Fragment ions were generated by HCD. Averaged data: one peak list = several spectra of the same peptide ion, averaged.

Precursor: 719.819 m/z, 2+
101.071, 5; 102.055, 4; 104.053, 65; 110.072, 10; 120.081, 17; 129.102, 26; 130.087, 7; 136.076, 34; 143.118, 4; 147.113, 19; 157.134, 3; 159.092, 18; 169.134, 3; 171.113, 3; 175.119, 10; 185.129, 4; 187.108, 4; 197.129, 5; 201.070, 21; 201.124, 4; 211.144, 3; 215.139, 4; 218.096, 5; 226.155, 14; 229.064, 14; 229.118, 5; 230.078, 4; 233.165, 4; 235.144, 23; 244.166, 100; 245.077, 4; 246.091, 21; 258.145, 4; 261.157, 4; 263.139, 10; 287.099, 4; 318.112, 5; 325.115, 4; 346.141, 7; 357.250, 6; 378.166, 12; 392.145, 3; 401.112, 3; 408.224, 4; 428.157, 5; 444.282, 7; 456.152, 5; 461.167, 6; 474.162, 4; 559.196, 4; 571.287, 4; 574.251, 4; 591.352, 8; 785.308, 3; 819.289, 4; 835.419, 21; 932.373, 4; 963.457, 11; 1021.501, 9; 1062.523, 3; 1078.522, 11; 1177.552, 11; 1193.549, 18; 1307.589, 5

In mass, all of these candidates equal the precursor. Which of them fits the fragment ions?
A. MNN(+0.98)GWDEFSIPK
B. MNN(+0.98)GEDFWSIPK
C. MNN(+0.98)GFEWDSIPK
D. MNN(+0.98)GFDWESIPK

Candidate A. Matched b and y ions stand at 11 for A, 9 for B, 9 for C and 9 for D.

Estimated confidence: 99%
Fragment matches: 102.055 -> immonium E, 104.053 -> immonium M, 120.081 -> immonium F, 129.102 -> y1-H2O+, 130.087 -> y1-NH3+, 147.113 -> y1+, 159.092 -> immonium W, 201.124 -> int SI, 211.144 -> int IP, 218.096 -> a2+, 226.155 -> y2-H2O+, 229.064 -> b2-NH3+, 230.078 -> int NN(+0.98), 244.166 -> y2+, 245.077 -> int DE, 246.091 -> b2+, 287.099 -> int NN(+0.98)G, 357.250 -> y3+, 392.145 -> int DEF, 401.112 -> b4-NH3+, 444.282 -> y4+, 474.162 -> int N(+0.98)GWD, 591.352 -> y5+, 835.419 -> y7+, 1021.501 -> y8+, 1078.522 -> y9+, 1193.549 -> y10+, 1307.589 -> y11+